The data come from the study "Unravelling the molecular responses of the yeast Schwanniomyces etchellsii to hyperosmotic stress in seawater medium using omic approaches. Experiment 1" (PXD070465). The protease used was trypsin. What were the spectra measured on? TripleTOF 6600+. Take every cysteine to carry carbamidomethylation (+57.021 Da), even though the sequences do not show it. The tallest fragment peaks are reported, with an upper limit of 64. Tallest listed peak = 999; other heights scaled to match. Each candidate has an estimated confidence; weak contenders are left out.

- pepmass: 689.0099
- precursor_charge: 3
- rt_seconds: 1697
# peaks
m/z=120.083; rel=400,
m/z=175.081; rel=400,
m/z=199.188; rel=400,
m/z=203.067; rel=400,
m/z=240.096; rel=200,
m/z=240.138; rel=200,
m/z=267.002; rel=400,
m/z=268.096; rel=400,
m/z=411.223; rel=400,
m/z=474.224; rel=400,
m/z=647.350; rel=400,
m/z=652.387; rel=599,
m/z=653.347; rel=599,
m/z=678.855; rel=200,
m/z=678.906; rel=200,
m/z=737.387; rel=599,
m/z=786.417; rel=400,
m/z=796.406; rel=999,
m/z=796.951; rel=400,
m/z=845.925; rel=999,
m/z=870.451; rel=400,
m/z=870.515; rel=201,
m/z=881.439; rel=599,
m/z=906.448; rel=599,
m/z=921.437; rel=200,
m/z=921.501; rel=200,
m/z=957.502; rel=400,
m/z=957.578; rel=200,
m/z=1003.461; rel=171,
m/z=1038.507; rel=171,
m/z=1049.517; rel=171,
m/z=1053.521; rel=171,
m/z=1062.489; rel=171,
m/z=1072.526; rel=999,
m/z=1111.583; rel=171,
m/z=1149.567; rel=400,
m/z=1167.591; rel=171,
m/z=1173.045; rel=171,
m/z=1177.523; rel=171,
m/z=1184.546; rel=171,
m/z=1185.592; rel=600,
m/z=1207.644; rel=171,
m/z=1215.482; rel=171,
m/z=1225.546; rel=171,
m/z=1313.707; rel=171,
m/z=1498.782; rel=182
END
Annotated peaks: 120.083 -> imm F; 203.067 -> b2; 411.223 -> y3; 474.224 -> b5; 796.406 -> y13^2; 845.925 -> y14^2; 881.439 -> y15^2; 957.502 -> y8; 1072.526 -> y9; 1167.591 -> y10-H2O; 1177.523 -> b11-H2O; 1185.592 -> y10; 1313.707 -> y11
Best hit: DSTAVDYKLDSFAQLYTK (0.99)
Mods: none
Calculated monoisotopic mass: 2064.0052 Da
Share of listed intensity explained: 41%
Backbone bonds with an ion: 9 of 17
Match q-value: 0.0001
Stretches of unproven order: D1-S2, D6-Y7, S11-L15, Y16-K18